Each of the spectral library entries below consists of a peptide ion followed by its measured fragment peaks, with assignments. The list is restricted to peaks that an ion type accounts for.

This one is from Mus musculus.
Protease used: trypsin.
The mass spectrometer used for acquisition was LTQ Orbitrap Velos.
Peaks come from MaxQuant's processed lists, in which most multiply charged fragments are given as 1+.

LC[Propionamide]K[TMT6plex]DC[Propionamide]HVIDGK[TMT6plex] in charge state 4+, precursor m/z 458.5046
110.071 12 H immonium
230.171 12 cleaved tag
260.143 19 a2
274.666 7 y3++
288.139 8 b2
312.114 3 C[Propionamide]H internal
323.202 5 b3++
331.207 5 y4++
376.278 14 y1
433.298 39 y2
473.289 5 K[TMT6plex]D internal
548.326 100 y3
647.339 11 C[Propionamide]K[TMT6plex]D internal
661.410 59 y4
1043.535 6 a6
1071.524 39 b6
1142.604 16 a7
1170.599 27 b7
1186.610 9 y8
1543.877 24 y9
1699.903 4 y10-H2O
1717.917 54 y10
1831.005 6 prec
Probability correct: 99%

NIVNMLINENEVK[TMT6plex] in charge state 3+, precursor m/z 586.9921
200.139 67 a2
228.135 32 b2
230.170 27 cleaved tag
327.197 16 b3
376.275 100 y1
475.340 42 y2
572.277 23 b5
604.391 16 y3
Probability correct: 99%

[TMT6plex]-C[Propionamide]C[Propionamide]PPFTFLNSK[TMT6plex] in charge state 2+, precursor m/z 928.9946
230.171 96 cleaved tag
376.225 37 a1
376.277 19 y1
404.220 77 b1
463.313 21 y2
550.269 67 a2
577.356 26 y3
578.265 80 b2
690.438 16 y4
837.504 15 y5
919.446 8 b5
938.563 17 y6
1182.679 29 y8
1279.734 100 y9
1453.755 7 y10
1856.991 67 prec
Probability correct: 99%

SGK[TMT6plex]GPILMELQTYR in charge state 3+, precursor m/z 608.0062
155.082 11 GP internal
230.172 9 cleaved tag
328.700 14 b5++
376.235 11 b6-H2O++
385.244 17 b6++
432.780 13 b7-H2O++
439.236 7 y3
441.790 9 b7++
502.320 9 b3
559.344 24 b4
563.305 7 b9-NH3++
567.291 19 y4
680.380 26 y5
741.486 32 a6
769.488 11 b6
809.422 44 y6
940.461 100 y7
1053.552 56 y8
Probability correct: 99%

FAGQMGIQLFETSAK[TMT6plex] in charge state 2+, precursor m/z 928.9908
101.070 40 Q immonium
120.080 91 F immonium
186.086 41 GQ internal
189.069 16 MG internal
191.116 47 a2
219.111 81 b2
230.168 85 cleaved tag
242.148 29 IQ internal
257.123 43 AGQ internal
276.132 35 b3
299.167 28 GIQ internal
376.274 72 y1
404.193 24 b4
447.312 52 y2
534.340 91 y3
635.390 74 y4
764.433 65 y5
911.496 100 y6
1024.579 73 y7
1135.603 21 y8-NH3
1152.642 61 y8
1322.734 36 y10
Probability correct: 99%